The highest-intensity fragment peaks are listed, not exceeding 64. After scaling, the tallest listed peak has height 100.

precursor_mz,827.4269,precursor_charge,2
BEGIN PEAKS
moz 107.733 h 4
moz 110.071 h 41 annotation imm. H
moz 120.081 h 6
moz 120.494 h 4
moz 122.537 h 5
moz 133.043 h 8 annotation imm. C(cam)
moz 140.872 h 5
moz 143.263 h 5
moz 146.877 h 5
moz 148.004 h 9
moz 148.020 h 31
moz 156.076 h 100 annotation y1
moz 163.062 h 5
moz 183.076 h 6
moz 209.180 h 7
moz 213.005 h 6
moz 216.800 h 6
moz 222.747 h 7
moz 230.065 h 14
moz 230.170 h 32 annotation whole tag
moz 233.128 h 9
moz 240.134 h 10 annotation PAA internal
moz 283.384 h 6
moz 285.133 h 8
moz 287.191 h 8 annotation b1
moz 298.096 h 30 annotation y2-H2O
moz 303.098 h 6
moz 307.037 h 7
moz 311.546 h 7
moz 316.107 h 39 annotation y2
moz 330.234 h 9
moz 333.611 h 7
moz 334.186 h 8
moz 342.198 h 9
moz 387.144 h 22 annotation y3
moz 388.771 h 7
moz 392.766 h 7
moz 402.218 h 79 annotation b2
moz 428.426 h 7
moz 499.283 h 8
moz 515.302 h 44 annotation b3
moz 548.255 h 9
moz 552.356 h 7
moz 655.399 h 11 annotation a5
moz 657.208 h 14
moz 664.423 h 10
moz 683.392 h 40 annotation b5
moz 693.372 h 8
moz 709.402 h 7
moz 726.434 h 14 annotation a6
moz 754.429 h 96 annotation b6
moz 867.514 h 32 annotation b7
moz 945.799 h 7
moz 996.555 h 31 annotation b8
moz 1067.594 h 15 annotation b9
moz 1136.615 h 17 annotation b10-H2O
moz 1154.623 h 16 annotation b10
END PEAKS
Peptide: [+229.1629]-GDLPAALEASIAC[+57.0215]H
Estimated probability: 99%
PTMs: a TMT 6/10/11-plex tag on the N-terminus and carbamidomethylation on C13
Elemental formula: C68[13C]4H117N18[15N]O23S
Calculated mass: 1652.8395 Da
Precursor mass error: -0.2 ppm
Matched intensity: 70%
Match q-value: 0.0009
From protein: Leucine-rich PPR motif-containing protein, mitochondrial (Lrpprc, Q6PB66)
Position in protein: 835-848
Taxon: Mus musculus
Measured neutral mass: 1652.839 Da
Order taken from the database: P4-A5

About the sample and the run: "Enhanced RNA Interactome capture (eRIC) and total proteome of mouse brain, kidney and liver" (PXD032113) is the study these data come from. Sample source (organism): Mus musculus. Organ cryosections UV-crosslinked (254 nm) or not, lysed, poly(A) RNPs captured on LNA2.T beads and RNase-eluted; SP3 digestion, TMT10plex labelling, high-pH fractionation; nano-LC C18 on Orbitrap Fusion Lumos, positive DDA. Sample details: strain: C57BL/6J; genotype: wild type. The digest was prepared with trypsin. Measured on Orbitrap Fusion Lumos.